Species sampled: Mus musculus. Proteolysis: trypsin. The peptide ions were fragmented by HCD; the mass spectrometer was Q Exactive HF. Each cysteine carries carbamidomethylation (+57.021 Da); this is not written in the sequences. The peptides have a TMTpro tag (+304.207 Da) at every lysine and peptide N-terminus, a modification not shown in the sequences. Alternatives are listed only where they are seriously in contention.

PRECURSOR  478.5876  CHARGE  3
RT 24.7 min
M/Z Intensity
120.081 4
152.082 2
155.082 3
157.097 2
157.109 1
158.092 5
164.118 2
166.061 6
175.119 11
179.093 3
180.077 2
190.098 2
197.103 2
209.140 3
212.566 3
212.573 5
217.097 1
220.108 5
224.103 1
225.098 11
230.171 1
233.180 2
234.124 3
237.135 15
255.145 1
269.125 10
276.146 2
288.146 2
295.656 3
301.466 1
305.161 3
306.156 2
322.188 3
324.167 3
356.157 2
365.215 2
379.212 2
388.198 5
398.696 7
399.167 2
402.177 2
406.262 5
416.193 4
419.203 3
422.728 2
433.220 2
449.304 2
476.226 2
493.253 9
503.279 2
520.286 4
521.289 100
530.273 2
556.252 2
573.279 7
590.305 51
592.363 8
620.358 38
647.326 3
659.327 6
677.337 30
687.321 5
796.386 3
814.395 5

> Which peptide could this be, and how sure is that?
TDVHSPGNFR (99%)

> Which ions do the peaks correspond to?
m/z 120.081: F immonium
m/z 155.082: int. PG
m/z 157.109: y1-H2O
m/z 158.092: y1-NH3
m/z 175.119: y1
m/z 197.103: int. HS-CO
m/z 209.140: int. VH-CO
m/z 225.098: int. HS
m/z 237.135: int. VH
m/z 269.125: int. PGN
m/z 295.656: y5(2+)
m/z 305.161: y2-NH3
m/z 306.156: int. VHS-H2O
m/z 322.188: y2
m/z 324.167: int. VHS
m/z 356.157: int. SPGN
m/z 379.212: b4(2+)
m/z 398.696: y7-H2O(2+)
m/z 406.262: b1
m/z 416.193: int. PGNF
m/z 419.203: y3-NH3
m/z 422.728: b5(2+)
m/z 476.226: y4-NH3
m/z 493.253: y4
m/z 503.279: b2-H2O
m/z 521.289: b2
m/z 573.279: y5-NH3
m/z 590.305: y5
m/z 592.363: a3
m/z 620.358: b3
m/z 659.327: y6-H2O
m/z 677.337: y6
m/z 796.386: y7-H2O
m/z 814.395: y7

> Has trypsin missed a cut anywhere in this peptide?
No.

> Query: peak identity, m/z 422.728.
Assignment for m/z 422.728: b5(2+), i.e. the first 5 residues (TDVHS), charge 2+.